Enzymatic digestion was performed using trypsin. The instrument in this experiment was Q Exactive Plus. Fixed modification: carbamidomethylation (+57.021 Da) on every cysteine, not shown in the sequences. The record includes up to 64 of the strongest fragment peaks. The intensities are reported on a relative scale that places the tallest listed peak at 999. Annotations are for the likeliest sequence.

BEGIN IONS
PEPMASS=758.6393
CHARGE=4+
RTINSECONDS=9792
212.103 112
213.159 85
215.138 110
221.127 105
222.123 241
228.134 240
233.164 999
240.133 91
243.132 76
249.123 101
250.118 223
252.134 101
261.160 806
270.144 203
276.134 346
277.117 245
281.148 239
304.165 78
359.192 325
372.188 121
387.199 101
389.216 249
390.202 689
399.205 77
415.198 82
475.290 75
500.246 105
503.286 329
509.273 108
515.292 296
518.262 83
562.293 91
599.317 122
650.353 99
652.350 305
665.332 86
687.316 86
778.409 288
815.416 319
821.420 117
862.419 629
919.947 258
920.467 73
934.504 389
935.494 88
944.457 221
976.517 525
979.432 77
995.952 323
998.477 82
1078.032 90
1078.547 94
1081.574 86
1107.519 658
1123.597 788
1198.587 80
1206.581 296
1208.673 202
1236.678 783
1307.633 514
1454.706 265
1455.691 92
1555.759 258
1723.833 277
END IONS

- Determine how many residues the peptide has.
  25 residues long.

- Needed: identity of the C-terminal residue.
  K = lysine.

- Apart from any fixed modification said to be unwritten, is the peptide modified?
  No modifications to list.

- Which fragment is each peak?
  - y3, 359.192
- y4, 515.292
- y5, 652.350
- y6, 815.416
- y7, 944.457
- y8, 1107.519
- y9, 1206.581
- y10, 1307.633
- y11, 1454.706
- y12, 1555.759
- y14, 1723.833
- y14^2, 862.419
- y18^2, 1078.032
- b2, 261.160
- b3, 390.202
- b4, 503.286
- b5, 650.353
- b6, 778.409
- b8, 934.504
- b9, 1081.574
- y6-H2O^2, 399.205
- b3-H2O, 372.188
- a2, 233.164
- a4, 475.290
- internal NP, 212.103
- internal EL-CO, 215.138
- internal TF-CO, 221.127
- internal QV, 228.134
- internal EL, 243.132
- internal TF, 249.123
- internal PAT-H2O, 252.134
- internal PAT, 270.144
- internal FQ, 276.134
- internal FE, 277.117
- internal VGF, 304.165
- internal LFQ, 389.216
- internal ELFQ, 518.262

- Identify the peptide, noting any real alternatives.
  #1 IFELFQVGFLNPATFTVYEYHRPDK	99%

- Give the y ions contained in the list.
  y3, y4, y5, y6, y7, y8, y9, y10, y11, y12, y14 and y18.

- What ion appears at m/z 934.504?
  That's b8 at m/z 934.504, in other words the first 8 residues (IFELFQVG), charge 1+.